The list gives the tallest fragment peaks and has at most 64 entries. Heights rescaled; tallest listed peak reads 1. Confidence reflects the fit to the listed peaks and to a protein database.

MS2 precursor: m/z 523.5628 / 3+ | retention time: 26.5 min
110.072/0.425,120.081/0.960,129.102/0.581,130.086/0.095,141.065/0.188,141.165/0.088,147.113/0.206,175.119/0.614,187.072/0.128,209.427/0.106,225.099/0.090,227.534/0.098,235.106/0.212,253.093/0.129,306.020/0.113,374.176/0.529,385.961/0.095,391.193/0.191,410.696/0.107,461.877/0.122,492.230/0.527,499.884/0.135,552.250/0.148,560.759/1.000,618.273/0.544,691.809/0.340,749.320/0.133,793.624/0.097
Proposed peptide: ADFDHYTGRDSER [almost certain, 99%]
Mods: none; Chemical formula: C65H93N21O25; Calculated mass: 1567.6651 Da; Precursor mass error: +0.9 ppm; Matched intensity: 68%; Backbone bonds with an ion: 8 of 12; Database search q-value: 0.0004; Taxon: Homo sapiens; Precursor neutral mass: 1567.667 Da; Residues the ladder does not order: T7-D10, S11-E12
Peaks accounted for:
Imm-H: 110.072
Imm-F: 120.081
y1: 175.119
b2: 187.072
int. DH-CO: 225.099
int. DH: 253.093
y3: 391.193
y7 2+: 410.696
y8 2+: 492.230
y12 3+: 499.884
y9-NH3 2+: 552.250
y9 2+: 560.759
y10 2+: 618.273
y11 2+: 691.809
y12 2+: 749.320

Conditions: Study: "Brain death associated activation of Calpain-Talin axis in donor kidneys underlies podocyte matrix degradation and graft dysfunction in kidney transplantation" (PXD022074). The sample was prepared from Homo sapiens. Sample conditions: run type: fraction series; material: kidney cortex biopsy, pooled; fraction: gel slice 06. The sample was digested using trypsin. Analysis was carried out on Q Exactive HF.